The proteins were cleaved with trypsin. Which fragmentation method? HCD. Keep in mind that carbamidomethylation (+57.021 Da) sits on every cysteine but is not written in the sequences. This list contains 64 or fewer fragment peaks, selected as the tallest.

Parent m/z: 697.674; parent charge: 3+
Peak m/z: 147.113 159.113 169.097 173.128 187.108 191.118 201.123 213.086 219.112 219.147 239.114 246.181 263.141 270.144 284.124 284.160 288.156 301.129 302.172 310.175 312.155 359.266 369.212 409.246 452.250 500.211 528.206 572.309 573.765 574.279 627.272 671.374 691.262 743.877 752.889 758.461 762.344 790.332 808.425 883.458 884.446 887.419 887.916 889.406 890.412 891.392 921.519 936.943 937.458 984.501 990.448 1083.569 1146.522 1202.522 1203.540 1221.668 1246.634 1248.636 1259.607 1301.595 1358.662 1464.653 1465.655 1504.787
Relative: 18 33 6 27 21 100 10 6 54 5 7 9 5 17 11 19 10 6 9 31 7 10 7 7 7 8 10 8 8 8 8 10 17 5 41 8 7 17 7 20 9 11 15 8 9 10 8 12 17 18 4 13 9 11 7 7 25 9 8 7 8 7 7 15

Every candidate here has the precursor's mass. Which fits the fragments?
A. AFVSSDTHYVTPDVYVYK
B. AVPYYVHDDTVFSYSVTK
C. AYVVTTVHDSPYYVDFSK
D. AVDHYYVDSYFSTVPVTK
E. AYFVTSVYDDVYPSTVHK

A: AFVSSDTHYVTPDVYVYK.

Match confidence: secure, 99%
Peaks accounted for: 147.113: y1, 310.175: y2, 409.246: y3, 572.309: y4, 671.374: y5, 883.458: y7, 984.501: y8, 1083.569: y9, 1246.634: y10, 887.419: y15^2, 219.112: b2, 191.118: a2, 312.155: internal PDV, 887.916: y15^2 M+1
Another precursor seems to contribute: SVTVTVPADATQYHYVIVK/3 at m/z 697.71, with 187.108: b2, 246.181: y2, 288.156: b3, 359.266: y3, 921.519: y7, 1221.668: y10, 1504.787: y13